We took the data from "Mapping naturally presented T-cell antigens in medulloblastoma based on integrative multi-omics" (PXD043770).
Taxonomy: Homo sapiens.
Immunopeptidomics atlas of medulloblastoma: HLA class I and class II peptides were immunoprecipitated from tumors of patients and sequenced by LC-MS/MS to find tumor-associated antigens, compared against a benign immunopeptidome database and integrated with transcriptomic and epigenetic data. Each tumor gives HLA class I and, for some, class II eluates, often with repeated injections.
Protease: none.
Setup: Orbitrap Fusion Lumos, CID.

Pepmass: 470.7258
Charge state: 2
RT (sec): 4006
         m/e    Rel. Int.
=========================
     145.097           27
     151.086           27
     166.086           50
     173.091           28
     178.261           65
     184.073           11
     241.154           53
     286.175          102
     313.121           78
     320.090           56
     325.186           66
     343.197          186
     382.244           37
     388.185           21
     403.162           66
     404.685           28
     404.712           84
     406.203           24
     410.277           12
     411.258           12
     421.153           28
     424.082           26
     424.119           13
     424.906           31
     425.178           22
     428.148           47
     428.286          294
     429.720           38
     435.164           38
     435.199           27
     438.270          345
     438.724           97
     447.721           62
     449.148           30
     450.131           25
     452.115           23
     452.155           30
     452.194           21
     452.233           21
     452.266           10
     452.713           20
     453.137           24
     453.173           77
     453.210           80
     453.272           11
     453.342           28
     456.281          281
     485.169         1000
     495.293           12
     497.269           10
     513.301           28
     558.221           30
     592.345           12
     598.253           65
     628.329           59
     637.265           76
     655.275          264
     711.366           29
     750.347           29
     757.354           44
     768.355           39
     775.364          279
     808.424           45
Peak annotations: {"y4": 485.169, "b5-H2O": 438.270, "a5": 428.286, "b5": 456.281, "b8": 775.364, "y6": 655.275, "b4": 343.197, "b3": 286.175, "precursor-CH4SO^2": 438.724, "y2": 313.121, "y6-H2O": 637.265, "b4-H2O": 325.186, "y5": 598.253, "b7": 628.329, "internal GDM(ox)": 320.090, "y1": 166.086, "y3": 428.148, "b8-H2O": 757.354, "y7": 768.355, "y7-H2O": 750.347, "b6": 513.301, "b2": 173.091, "a2": 145.097, "b6-H2O": 495.293}
Peptide candidates:
* TAIGIGDM(ox)F, almost certain, 99%
Precursor mass error: -0.1 ppm; Intensity explained: 74%; Backbone bonds with an ion: 7 of 8; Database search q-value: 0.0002; Protein: Collagen alpha-2(VI) chain (COL6A2, P12110); Protein positions: 755-763; Protein's organism: Homo sapiens; Observed mass: 939.437 Da; Residues whose order the peaks leave open: T1-A2
Likely interfering peptide: MPDVDLHL, 2+, precursor 470.23. Ions: y3 382.244, y4 497.269, b5 558.221, y6 711.366, y7 808.424